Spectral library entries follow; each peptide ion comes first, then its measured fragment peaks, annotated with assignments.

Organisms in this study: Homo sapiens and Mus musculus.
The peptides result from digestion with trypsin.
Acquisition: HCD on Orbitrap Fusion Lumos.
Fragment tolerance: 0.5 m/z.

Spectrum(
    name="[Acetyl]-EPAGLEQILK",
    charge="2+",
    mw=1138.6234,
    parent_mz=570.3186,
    msms=[(110.15, 117), (129.11, 485, "y1-H2O"), (130.12, 457), (147.18, 999, "y1"), (171.17, 278), (175.14, 193), (187.18, 154), (199.13, 134), (236.15, 452), (242.14, 111, "y2-H2O"), (243.16, 124, "y2-NH3"), (260.23, 334, "y2"), (261.21, 124), (264.14, 400), (265.10, 157), (268.17, 128), (282.21, 304), (357.19, 151), (358.21, 125), (371.20, 120), (373.26, 233, "y3"), (375.25, 146), (383.14, 118), (391.51, 150), (393.22, 423), (394.17, 138), (411.20, 429), (441.44, 129), (470.31, 198), (482.30, 234, "a5"), (483.31, 118), (484.39, 216), (501.35, 259, "y4"), (510.23, 338, "b5"), (514.54, 115), (522.27, 124), (547.63, 184), (552.35, 153), (553.28, 134), (561.27, 365, "prec-H2O++"), (561.91, 311), (612.38, 115, "y5-H2O"), (626.44, 166), (630.42, 482, "y5"), (631.43, 206, "y5 isotope"), (639.40, 184, "b6"), (725.46, 227, "y6-H2O"), (726.41, 128), (729.51, 904), (730.49, 438), (750.37, 168, "b7-NH3"), (767.34, 306, "b7"), (768.33, 135, "b7 isotope"), (840.56, 125), (852.48, 122, "a8"), (854.58, 258), (855.51, 123), (858.48, 775), (859.46, 444), (862.43, 121, "b8-H2O"), (863.48, 177, "b8-NH3"), (880.42, 502, "b8"), (881.44, 268, "b8 isotope"), (993.53, 160, "b9")]
)
Confidence: firm

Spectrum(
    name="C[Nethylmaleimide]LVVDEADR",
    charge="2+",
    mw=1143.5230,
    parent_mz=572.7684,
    msms=[(110.08, 56), (120.12, 160), (128.15, 95), (129.20, 136), (130.13, 72), (136.14, 96), (147.12, 93), (171.15, 78), (175.15, 345, "y1"), (185.18, 87), (187.17, 91), (199.17, 105), (201.17, 339, "a1"), (215.21, 74), (227.12, 92), (229.13, 205), (241.17, 66), (244.18, 77), (245.18, 115), (259.11, 78), (269.17, 497), (270.14, 57), (297.09, 264), (298.08, 66), (312.21, 64), (314.20, 400, "a2"), (315.21, 72), (330.21, 91), (342.20, 348, "b2"), (343.17, 111), (358.20, 78), (361.22, 135, "y3"), (368.18, 122), (396.21, 217), (397.17, 60), (413.27, 114, "a3"), (414.23, 63), (441.32, 198, "b3"), (472.24, 62, "y4-H2O"), (490.21, 315, "y4"), (529.35, 62), (538.27, 57), (541.35, 71), (551.36, 63), (555.33, 67), (556.33, 124), (563.59, 93, "prec-H2O++"), (605.26, 615, "y5"), (606.22, 155, "y5 isotope"), (673.39, 91), (686.36, 83, "y6-H2O"), (687.34, 106, "y6-NH3"), (688.35, 74), (704.32, 999, "y6"), (705.29, 313, "y6 isotope"), (714.33, 66), (803.42, 403, "y7"), (804.45, 229, "y7 isotope"), (816.39, 142), (817.45, 82), (915.50, 128), (916.47, 102, "y8"), (1099.51, 339), (1100.52, 213)]
)
Confidence: firm

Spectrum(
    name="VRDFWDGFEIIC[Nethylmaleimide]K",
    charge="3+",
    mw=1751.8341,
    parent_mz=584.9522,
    msms=[(159.12, 181, "imm(W)"), (175.22, 223), (193.13, 168), (201.07, 221), (239.13, 287, "b2-NH3"), (249.13, 825), (263.12, 156), (313.15, 158), (319.06, 155), (326.02, 221), (328.31, 254), (338.46, 328), (348.06, 169), (352.97, 199), (357.18, 196, "y2-H2O"), (375.15, 414, "y2"), (376.18, 210), (389.76, 168), (403.21, 168), (420.15, 187), (426.60, 149), (438.31, 152), (452.22, 151), (488.25, 342, "y3"), (489.21, 148, "y3 isotope"), (490.27, 155), (500.38, 187), (501.35, 155), (518.20, 182, "b4"), (519.47, 159), (520.42, 158), (547.31, 153), (556.26, 155), (567.27, 320), (575.86, 203), (580.52, 187), (589.60, 170), (594.19, 244), (601.38, 154, "y4"), (602.37, 243), (606.28, 160), (614.28, 159), (620.63, 354), (643.85, 175), (667.34, 180), (686.48, 153), (704.25, 237, "b5"), (707.82, 304), (712.39, 171, "y5-H2O"), (716.40, 192), (721.32, 235), (727.01, 147), (730.42, 999, "y5"), (731.39, 211, "y5 isotope"), (753.21, 226), (757.28, 370), (760.40, 235), (772.22, 176), (814.56, 218), (861.42, 197), (876.47, 405, "b7"), (877.38, 340), (902.53, 206), (930.47, 199)]
)
Confidence: firm

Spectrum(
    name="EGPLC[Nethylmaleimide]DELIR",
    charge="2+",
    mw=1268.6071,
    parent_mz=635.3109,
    msms=[(120.12, 123), (129.10, 102), (130.12, 87), (136.11, 195), (143.19, 197), (147.07, 97), (171.07, 121), (175.16, 270, "y1"), (183.14, 239), (211.21, 65), (258.18, 176), (266.15, 418, "b3-H2O"), (272.21, 66), (277.09, 88), (283.17, 67), (284.13, 90, "b3"), (286.16, 123), (288.22, 83, "y2"), (296.10, 75), (310.19, 122), (311.17, 68), (338.20, 328), (339.19, 87), (351.18, 254), (379.25, 88, "b4-H2O"), (401.39, 97, "y3"), (451.25, 111), (473.14, 67), (530.32, 218, "y4"), (531.21, 87, "y4 isotope"), (534.94, 225), (542.44, 516, "y8++"), (552.38, 65), (570.54, 123), (571.22, 89), (586.42, 69), (589.96, 67), (591.35, 150), (592.37, 68), (603.40, 119), (609.30, 110), (617.37, 70), (626.49, 167, "prec-H2O++"), (645.36, 413, "y5"), (646.33, 113, "y5 isotope"), (690.42, 162), (691.40, 68), (758.41, 179), (779.44, 70), (793.37, 70), (818.50, 268), (819.44, 171), (820.42, 82), (872.48, 170), (873.45, 999, "y6"), (874.45, 511, "y6 isotope"), (931.57, 271), (932.50, 177), (945.46, 70), (946.50, 80), (973.43, 67), (985.52, 304), (986.52, 312, "y7"), (987.54, 175, "y7 isotope")]
)
Confidence: firm